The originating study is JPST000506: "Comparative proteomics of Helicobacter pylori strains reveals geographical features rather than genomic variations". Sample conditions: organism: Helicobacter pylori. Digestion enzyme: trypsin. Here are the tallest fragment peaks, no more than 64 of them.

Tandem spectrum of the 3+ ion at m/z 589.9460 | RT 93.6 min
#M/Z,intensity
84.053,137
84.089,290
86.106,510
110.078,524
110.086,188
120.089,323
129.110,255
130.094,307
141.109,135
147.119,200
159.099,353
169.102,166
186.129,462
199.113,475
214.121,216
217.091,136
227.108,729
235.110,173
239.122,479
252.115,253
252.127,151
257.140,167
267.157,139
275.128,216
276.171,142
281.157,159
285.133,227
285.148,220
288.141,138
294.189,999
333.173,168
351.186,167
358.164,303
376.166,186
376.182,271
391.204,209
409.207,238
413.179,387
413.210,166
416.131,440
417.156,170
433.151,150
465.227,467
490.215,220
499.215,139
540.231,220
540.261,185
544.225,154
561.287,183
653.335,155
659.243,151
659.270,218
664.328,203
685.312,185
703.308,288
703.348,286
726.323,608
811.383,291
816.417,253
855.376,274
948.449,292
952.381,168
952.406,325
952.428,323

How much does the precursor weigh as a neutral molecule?
The calculation (m/z − 1.00728) × 3 returns 1766.816 Da.

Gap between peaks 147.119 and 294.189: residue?
Gap 147.070: phenylalanine (F), residue mass 147.068.

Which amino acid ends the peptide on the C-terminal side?
The residue is lysine (K).

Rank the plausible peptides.
THHNVGGLPEWMDFK, secure, 99%

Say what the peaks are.
mz,ion
147.119,y1
294.189,y2
409.207,y3
540.261,y4
726.323,y5
855.376,y6
952.428,y7
239.122,b2
376.166,b3
490.215,b4
703.308,b7
816.417,b8
811.383,b14++
276.171,y2-H2O
391.204,y3-H2O
358.164,b3-H2O
685.312,b7-H2O
214.121,internal-VGG
351.186,internal-HNV
413.179,internal-PEW
433.151,internal-WMD
544.225,internal-PEWM

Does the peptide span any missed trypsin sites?
No, none.